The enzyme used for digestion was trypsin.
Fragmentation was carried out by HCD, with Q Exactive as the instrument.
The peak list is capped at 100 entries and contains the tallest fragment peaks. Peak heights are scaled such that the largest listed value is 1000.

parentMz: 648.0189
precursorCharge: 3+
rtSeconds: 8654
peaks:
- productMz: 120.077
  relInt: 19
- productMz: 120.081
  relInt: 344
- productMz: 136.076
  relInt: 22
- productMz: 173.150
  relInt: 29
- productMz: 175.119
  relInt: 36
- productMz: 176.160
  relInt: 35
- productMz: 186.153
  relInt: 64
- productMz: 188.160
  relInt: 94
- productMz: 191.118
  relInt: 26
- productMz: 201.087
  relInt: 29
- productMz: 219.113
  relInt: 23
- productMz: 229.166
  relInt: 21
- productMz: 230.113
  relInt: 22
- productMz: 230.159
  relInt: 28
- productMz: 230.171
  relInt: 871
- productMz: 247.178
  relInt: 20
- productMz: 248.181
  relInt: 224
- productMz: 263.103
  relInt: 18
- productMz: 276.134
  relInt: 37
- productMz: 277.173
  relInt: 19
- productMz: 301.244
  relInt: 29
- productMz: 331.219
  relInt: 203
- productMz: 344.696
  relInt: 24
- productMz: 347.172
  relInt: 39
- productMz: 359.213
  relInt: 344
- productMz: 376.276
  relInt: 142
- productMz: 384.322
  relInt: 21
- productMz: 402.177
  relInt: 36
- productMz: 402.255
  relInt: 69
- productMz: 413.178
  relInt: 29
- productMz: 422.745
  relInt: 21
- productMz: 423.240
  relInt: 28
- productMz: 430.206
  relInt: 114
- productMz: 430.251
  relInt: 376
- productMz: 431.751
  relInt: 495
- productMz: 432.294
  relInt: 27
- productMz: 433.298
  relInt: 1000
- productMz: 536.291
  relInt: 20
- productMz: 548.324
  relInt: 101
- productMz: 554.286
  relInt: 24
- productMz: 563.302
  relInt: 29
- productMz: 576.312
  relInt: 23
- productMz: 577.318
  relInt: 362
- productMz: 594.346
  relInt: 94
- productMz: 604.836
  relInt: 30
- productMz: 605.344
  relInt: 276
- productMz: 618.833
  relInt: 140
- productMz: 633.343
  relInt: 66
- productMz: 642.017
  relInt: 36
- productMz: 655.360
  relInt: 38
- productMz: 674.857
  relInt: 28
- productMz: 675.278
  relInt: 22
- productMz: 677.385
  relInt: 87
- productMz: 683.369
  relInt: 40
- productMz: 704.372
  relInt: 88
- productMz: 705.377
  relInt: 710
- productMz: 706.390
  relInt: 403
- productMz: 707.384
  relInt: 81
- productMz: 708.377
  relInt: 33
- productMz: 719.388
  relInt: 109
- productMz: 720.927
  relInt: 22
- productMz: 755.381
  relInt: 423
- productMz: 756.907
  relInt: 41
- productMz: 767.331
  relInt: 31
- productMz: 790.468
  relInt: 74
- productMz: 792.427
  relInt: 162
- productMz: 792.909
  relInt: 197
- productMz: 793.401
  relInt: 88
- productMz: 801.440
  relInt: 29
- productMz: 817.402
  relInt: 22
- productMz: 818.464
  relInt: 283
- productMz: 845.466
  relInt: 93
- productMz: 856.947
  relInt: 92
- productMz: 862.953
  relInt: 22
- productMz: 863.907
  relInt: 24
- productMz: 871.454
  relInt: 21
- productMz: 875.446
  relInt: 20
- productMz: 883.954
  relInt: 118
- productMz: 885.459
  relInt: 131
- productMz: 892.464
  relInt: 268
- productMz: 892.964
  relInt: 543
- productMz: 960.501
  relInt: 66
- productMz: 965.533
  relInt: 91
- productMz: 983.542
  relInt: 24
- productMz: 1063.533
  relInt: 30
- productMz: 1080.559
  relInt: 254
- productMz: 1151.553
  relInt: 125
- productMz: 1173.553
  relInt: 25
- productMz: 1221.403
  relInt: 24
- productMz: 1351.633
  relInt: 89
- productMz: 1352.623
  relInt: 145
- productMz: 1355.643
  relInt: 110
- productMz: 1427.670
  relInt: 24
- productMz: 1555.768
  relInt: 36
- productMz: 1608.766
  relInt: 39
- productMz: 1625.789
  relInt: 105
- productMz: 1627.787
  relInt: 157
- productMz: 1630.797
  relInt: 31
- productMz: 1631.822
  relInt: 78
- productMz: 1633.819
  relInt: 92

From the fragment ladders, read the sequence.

Taking the precursor at m/z 648.0189 with its charge of 3+, we get a neutral mass of 1941.035 Da.

For the y series, read from the C-terminus and start from water plus a proton (19.018):
y1 376.276: +357.258 = K(+229.16)
y2 433.298: +57.022 = G
y3 548.324: +115.026 = D
y4 605.344: +57.020 = G
y5 706.390: +101.046 = T
Last y ion to whole peptide (MH+): 1235.65 = an unresolved gap

Start at 1.007 (a proton) and follow the b series from the N-terminus:
b1 359.213: +358.206 = E with the terminal +229.16
b2 430.251: +71.038 = A
b3 577.318: +147.067 = F
b4 705.377: +128.059 = Q
b5 818.464: +113.087 = L/I
b6 965.533: +147.069 = F
b7 1080.559: +115.026 = D

From b 1080.559, y 706.390 and the neutral mass: 156.10 = R

The matched peptide is [TMT6plex]-EAFQLFDRTGDGK[TMT6plex], calculated mass 1941.036 Da. These steps cannot tell L from I.

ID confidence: 0.99
Explained peaks: 120.08 imm. F | 191.12 internal-AF-28 | 219.11 internal-AF | 230.17 tag ion | 263.10 internal-FD | 276.13 internal-FQ | 331.22 a1 | 344.70 y5-18^2 | 347.17 internal-AFQ | 359.21 b1 | 376.28 y1 | 402.26 a2 | 422.75 y6-18^2 | 423.24 y6-17^2 | 430.21 internal-DRTG | 430.25 b2 | 431.75 y6^2 | 433.30 y2 | 536.29 internal-FQLF | 548.32 y3 | 554.29 y8-17^2 | 577.32 b3 | 605.34 y4 | 618.83 b8^2 | 642.02 p-18^3 | 674.86 y10-17^2 | 677.39 a4 | 683.37 y10^2 | 705.38 b4 | 706.39 y5 | 755.38 b11^2 | 756.91 y11^2 | 790.47 a5 | 792.43 y12^2 | 801.44 b5-17 | 818.46 b5 | 845.47 y6-17 | 960.50 y7-17 | 965.53 b6 | 1063.53 b7-17 | 1080.56 b7